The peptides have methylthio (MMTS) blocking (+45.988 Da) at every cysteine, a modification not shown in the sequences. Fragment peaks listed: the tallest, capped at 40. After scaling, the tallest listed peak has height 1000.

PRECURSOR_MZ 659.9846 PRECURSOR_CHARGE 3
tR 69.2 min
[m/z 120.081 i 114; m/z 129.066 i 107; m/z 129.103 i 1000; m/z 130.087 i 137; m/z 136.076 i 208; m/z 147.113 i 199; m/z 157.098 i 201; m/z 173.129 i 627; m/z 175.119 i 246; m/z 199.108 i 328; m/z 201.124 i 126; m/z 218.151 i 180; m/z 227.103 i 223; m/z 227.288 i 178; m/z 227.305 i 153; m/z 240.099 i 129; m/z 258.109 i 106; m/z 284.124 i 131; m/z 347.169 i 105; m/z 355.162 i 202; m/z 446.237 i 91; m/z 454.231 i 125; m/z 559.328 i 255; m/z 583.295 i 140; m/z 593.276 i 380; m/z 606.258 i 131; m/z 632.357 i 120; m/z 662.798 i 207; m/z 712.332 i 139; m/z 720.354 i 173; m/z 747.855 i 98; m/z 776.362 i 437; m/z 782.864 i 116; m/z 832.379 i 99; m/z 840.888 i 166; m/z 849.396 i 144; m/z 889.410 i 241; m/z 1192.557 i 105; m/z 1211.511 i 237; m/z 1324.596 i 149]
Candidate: SIPEGAVICNVEHHVGDR
Assignment confidence: 90%
Mods: only the fixed ones
Chemical formula: C82H132N26O27S2
Calculated monoisotopic mass: 1976.9197 Da
Precursor error: +6.2 ppm
Backbone bonds with an ion: 13 of 17
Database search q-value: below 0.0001
Protein: Large ribosomal subunit protein uL2x (RPL8C, Q42064)
Position in protein: 106-123
Species: Arabidopsis thaliana
Stretches of unproven order: S1-I2, C9-V11, G16-D17
Ions assigned:
175.119 y1
347.169 y3
446.237 y4
583.295 y5
720.354 y6
849.396 y7
1211.511 y10
606.258 y10++
1324.596 y11
662.798 y11++
712.332 y12++
747.855 y13++
776.362 y14++
840.888 y15++
889.410 y16++
593.276 y16+++
201.124 b2
832.379 y7-NH3
173.129 a2
129.066 int(GA)
129.103 int(VG-CO)
157.098 int(VG)
199.108 int(PE-CO)
227.103 int(PE)
240.099 int(EGA-H2O)
258.109 int(EGA)
284.124 int(PEG)
355.162 int(PEGA)
454.231 int(PEGAV)

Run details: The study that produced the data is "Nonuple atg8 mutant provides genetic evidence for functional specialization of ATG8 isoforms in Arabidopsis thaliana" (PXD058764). The sample originates from Arabidopsis thaliana. Experimental condition: strain: Col-0; material: seedlings, 7-day-old; extract: streptavidin pull-down of biotinylated proteins, on-bead trypsin digest. The protein sample was treated with trypsin for digestion. The measurements used Orbitrap Exploris 480 as the mass spectrometer and HCD for fragmentation.